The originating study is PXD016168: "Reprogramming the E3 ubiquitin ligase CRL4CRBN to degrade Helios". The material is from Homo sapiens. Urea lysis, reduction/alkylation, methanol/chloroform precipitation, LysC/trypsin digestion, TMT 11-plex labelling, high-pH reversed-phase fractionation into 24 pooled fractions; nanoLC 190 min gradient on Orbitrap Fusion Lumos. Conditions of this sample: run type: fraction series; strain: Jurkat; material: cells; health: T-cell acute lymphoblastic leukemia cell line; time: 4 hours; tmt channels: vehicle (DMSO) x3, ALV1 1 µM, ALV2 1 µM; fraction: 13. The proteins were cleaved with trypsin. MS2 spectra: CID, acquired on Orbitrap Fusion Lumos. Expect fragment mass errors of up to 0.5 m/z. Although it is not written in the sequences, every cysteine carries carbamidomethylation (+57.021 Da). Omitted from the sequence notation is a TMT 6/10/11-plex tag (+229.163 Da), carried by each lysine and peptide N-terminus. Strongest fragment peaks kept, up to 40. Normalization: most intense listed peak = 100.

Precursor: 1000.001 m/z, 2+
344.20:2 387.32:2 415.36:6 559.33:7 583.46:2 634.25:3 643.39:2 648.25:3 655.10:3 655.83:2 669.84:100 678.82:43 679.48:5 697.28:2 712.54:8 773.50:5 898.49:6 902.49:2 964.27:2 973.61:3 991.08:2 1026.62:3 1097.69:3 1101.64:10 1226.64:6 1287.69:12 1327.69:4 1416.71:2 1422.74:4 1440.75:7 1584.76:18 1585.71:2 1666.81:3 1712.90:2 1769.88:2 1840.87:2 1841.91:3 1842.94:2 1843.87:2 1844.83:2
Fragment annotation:
y5	559.33
y7	773.50
y8	902.49
y9	973.61
y11	1101.64
y13	1287.69
y14	1416.71
y16	1584.76
y18	1712.90
b2	344.20
b3	415.36
b5	583.46
b6	712.54
b8	898.49
b11	1097.69
b12	1226.64
b13	1327.69
b14	1440.75
b16	1666.81
b14-H2O	1422.74
a3	387.32
y16 isotope	1585.71
Leading candidate: GGAPAEGEGAAETLPEASR
Reliability: 99%
Could also be: nothing close
Molecular formula: C80[13C]4H136N23[15N]O32
Monoisotopic mass: 1997.9857 Da
Explained intensity: 39%
Bond coverage: 12 of 18
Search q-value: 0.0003
Protein: DNA (cytosine-5)-methyltransferase 3A (DNMT3A, Q9Y6K1)
Position in protein: 112-130
Protein's organism: Homo sapiens